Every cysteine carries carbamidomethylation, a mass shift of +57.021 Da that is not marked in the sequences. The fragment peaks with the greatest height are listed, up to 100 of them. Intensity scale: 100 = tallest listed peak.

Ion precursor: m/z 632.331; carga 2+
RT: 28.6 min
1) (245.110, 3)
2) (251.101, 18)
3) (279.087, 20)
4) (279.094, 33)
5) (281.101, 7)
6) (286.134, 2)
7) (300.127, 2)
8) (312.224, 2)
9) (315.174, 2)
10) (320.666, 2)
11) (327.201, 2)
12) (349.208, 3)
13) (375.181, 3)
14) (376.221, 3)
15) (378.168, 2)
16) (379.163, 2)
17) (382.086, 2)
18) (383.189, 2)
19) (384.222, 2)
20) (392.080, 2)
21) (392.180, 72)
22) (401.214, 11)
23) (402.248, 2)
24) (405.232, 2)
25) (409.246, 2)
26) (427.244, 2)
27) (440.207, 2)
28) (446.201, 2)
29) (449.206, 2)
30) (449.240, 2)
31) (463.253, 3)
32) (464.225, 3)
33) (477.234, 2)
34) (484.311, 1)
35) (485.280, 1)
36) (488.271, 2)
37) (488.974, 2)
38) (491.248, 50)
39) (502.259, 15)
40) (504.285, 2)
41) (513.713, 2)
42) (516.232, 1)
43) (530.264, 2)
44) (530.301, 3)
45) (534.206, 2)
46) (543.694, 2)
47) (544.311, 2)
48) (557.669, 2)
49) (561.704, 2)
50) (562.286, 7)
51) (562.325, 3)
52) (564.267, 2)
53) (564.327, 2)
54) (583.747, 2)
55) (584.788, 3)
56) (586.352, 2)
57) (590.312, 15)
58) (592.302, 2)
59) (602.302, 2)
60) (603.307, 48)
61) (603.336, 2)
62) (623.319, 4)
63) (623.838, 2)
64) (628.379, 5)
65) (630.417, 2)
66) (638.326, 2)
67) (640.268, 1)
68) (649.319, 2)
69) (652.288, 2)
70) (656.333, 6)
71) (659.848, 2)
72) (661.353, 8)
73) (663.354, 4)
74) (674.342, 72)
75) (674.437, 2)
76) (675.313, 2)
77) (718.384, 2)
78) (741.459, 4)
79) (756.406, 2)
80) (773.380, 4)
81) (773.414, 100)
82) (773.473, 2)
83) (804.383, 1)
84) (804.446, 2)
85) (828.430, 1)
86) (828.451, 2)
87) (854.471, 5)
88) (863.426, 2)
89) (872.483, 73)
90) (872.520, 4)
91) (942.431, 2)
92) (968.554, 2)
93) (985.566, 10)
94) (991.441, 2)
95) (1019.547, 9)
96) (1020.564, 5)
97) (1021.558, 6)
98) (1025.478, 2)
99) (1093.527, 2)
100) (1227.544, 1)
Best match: DYIVVATTRPE
Confidence: almost certain, 99%
Also possible: none found
Modifications: none; Elemental formula: C56H90N14O19; Monoisotopic mass: 1262.6507 Da; Backbone bonds with an ion: 8 of 10; Source protein: Valine--tRNA ligase (valS, Q9A8N3); Protein positions: 230-240; Precursor neutral mass: 1262.647 Da; Order not fixed by the main ion series: D1-Y2, P10-E11
Peak labels: 245.11 (y2), 251.10 (a2), 279.09 (b2), 376.22 (internal-YIV), 392.18 (b3), 401.21 (y3), 463.25 (a4), 491.25 (b4), 502.26 (y4), 562.33 (a5), 590.31 (b5), 603.31 (y5), 623.32 (prec-H2O++), 656.33 (y6-H2O), 661.35 (b6), 674.34 (y6), 773.41 (y7), 854.47 (y8-H2O), 872.48 (y8), 985.57 (y9), 1019.55 (b9)

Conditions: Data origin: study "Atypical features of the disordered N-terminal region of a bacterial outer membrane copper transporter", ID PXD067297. The biological material was derived from Caulobacter vibrioides NA1000. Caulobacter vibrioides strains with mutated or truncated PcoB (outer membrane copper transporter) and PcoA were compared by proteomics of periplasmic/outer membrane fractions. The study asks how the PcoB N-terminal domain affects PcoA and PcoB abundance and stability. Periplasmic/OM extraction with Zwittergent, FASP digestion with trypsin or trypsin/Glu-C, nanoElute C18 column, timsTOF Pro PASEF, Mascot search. The protease used was trypsin. The spectra were recorded on timsTOF Pro.